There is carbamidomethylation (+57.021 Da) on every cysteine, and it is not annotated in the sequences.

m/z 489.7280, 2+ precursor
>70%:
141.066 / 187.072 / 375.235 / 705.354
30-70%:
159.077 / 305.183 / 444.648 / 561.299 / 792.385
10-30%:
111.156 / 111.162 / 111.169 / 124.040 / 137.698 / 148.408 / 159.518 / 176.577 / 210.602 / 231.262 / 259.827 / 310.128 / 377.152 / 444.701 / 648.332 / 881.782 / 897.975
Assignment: GESGSADTVR, probability 0.99
Theoretical neutral mass: 977.4414 Da; Mass error: +0.0 ppm; Matched intensity: 48%; Backbone bonds with an ion: 5 of 9; Precursor neutral mass: 977.441 Da
Peak labels: y3 375.235, b2 187.072, y7 705.354, y5 561.299, a2 159.077, y8 792.385, y6 648.332

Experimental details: The sample is from Homo sapiens. The method of fragmentation was HCD.